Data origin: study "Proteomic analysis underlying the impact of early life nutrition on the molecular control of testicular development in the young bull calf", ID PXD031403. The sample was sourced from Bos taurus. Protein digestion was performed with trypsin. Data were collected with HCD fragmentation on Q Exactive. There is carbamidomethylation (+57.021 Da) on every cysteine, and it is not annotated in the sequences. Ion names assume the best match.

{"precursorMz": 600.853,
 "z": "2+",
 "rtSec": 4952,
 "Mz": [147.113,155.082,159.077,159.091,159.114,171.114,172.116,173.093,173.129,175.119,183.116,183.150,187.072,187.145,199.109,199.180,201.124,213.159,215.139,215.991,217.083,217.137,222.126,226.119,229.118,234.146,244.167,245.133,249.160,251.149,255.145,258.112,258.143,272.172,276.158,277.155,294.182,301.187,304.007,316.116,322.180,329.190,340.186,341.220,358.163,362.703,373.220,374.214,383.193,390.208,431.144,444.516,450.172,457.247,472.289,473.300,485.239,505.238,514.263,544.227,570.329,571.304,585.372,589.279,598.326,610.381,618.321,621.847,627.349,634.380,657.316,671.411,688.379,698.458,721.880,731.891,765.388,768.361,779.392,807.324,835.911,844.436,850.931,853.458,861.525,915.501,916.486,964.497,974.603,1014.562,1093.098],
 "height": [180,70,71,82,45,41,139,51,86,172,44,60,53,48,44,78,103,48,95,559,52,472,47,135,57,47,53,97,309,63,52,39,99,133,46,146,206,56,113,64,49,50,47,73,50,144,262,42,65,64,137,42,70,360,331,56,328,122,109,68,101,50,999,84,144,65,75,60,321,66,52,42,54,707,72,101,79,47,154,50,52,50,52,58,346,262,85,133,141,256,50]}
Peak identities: y1 +R (175.12), y2 +P (272.17), y3 +T (373.22), y4 +V (472.29), y5 +L (585.37), y6 +I (698.46), y7 +Y (861.53), y8 +L (974.60), b3 +EPL (340.19), y2-17 (255.15), y6-17^2 (341.22), b3-18 (322.18), b4-18 (485.24), b5-18 (598.33), a2 (199.11)
Sequence: EPLYILVTPR, firm, 99%
Mods: none
Calculated monoisotopic mass: 1199.6914 Da
Explained intensity: 33%
Backbone bonds with an ion: 8 of 9
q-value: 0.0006
Protein match: Complement C3 (LOC528040, E1B805)
Observed mass: 1199.691 Da
Peptide ends: one end was not made by the enzyme
Residues the ladder does not order: E1-P2